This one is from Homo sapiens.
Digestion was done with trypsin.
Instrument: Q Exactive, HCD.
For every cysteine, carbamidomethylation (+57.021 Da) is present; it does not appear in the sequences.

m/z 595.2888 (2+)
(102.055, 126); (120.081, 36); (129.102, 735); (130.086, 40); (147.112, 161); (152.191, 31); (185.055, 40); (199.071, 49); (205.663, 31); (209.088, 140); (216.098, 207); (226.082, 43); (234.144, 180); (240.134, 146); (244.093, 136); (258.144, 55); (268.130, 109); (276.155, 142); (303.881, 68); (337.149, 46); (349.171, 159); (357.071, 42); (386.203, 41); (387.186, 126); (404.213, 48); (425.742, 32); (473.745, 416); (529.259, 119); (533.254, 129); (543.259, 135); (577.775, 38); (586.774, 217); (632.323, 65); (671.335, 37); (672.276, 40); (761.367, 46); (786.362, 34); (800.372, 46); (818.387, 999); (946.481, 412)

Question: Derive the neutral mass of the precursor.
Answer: Neutral mass = 2 × (m/z − 1.00728) = 1188.563 Da.

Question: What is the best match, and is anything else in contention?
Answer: NEKGEVEQEK
P(correct): 0.99

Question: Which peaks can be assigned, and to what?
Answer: imm E at 102.06, y1-H2O at 129.10, y1-NH3 at 130.09, y1 at 147.11, a2 at 216.10, b2-H2O at 226.08, b2 at 244.09, y2-H2O at 258.14, y2 at 276.16, y3-H2O at 386.20, y3-NH3 at 387.19, y3 at 404.21, y8^2 at 473.75, y9-H2O^2 at 529.26, y4 at 533.25, precursor-NH3^2 at 586.77, y5 at 632.32, y6 at 761.37, b7 at 786.36, y7-H2O at 800.37, y7 at 818.39, y8 at 946.48

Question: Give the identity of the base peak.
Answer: The peak at m/z 818.387 is the ion y7, which here means the last 7 residues (GEVEQEK), charge 1+.

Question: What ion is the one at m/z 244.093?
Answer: It is b2 at m/z 244.093: the first 2 residues (NE), charge 1+.

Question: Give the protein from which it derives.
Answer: Plasma membrane calcium-transporting ATPase 4 (ATP2B4, P23634), residues 733 to 742.

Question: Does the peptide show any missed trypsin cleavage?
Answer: The enzyme failed to cut after K3, giving a count of 1.